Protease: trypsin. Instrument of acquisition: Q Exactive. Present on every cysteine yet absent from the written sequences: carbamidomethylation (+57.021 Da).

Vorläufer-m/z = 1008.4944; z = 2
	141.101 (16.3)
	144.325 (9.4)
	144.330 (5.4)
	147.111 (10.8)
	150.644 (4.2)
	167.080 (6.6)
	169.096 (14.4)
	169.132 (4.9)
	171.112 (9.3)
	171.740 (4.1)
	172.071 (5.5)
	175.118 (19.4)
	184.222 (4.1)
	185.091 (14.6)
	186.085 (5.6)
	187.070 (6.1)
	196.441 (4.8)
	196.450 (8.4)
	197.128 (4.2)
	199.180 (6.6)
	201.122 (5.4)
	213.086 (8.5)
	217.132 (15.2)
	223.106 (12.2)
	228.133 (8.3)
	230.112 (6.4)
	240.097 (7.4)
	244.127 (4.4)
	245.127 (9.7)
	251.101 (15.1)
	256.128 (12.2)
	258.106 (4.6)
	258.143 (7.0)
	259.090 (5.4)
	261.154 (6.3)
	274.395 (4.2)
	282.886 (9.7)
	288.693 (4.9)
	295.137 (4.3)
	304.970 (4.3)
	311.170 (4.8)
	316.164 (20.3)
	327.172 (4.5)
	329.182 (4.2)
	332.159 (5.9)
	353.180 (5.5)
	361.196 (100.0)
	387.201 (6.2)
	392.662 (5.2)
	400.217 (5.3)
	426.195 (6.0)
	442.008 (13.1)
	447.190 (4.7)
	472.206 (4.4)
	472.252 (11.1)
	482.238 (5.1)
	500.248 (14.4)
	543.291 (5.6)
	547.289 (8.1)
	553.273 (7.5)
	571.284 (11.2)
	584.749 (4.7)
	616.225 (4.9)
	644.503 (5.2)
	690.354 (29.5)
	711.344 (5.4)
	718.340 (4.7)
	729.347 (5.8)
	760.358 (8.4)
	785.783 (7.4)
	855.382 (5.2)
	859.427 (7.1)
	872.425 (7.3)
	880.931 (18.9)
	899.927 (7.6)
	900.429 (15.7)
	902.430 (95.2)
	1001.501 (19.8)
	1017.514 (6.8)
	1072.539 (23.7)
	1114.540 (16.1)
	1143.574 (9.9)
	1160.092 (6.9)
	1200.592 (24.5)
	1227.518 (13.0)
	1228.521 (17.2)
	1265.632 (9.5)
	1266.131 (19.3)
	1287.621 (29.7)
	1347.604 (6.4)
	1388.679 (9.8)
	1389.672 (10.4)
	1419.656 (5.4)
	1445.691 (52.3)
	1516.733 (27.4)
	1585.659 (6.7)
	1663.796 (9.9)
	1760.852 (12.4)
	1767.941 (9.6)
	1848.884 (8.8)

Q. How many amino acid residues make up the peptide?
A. A total of 20 residues.

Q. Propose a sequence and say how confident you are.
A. APSPFAGTSGAAVPDTIDWR
Conf.: 99%
Also possible: -

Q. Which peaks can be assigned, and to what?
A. 175.118 = y1 +R; 361.196 = y2 +W; 690.354 = y5 +TID; 902.430 = y7 +PD; 1001.501 = y8 +V; 1072.539 = y9 +A; 1143.574 = y10 +A; 1200.592 = y11 +G; 1287.621 = y12 +S; 1388.679 = y13 +T; 1445.691 = y14 +G; 1516.733 = y15 +A; 1663.796 = y16 +F; 1760.852 = y17 +P; 880.931 = y17++; 169.096 = b2 +AP; 256.128 = b3 +S; 353.180 = b4 +P; 500.248 = b5 +F; 571.284 = b6 +A; 729.347 = b8 +GT; 1114.540 = b13; 482.238 = b5-H2O; 553.273 = b6-H2O; 711.344 = b8-H2O; 141.101 = a2; 228.133 = a3; 472.252 = a5; 543.291 = a6; 167.080 = internal PS-H2O; 169.132 = internal VP-CO; 171.112 = internal AV; 185.091 = internal PS; 197.128 = internal VP; 213.086 = internal PD; 217.132 = internal PF-CO; 230.112 = internal AGT; 245.127 = internal PF; 316.164 = internal PFA; 332.159 = internal SPF; 1389.672 = y13 isotope